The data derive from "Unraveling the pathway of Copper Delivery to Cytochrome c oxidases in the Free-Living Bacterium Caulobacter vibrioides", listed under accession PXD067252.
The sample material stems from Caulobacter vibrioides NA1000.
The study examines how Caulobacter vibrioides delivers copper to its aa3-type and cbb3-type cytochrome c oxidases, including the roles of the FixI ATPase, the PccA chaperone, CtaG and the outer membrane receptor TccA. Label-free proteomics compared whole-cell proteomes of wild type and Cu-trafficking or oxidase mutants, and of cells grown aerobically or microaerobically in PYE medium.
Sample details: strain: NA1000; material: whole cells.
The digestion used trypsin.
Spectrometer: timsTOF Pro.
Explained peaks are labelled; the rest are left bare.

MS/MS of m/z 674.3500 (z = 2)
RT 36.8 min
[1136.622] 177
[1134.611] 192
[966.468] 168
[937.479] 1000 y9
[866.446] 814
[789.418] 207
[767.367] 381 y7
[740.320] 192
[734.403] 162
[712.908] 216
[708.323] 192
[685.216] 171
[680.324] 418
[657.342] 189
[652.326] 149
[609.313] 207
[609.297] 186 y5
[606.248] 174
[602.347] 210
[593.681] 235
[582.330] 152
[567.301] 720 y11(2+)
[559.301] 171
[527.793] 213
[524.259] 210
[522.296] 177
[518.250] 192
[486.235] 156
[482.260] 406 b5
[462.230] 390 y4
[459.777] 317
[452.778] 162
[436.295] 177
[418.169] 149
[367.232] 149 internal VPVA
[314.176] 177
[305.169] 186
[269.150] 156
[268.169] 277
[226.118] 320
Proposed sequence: DVPVAVSAFSAER [99%]
Modifications: none
Elemental formula: C59H94N16O20
Protein's organism: Caulobacter vibrioides
Neutral mass: 1346.685 Da
Stretches of unproven order: D1-V2, P3-V4, S7-A8, S10-R13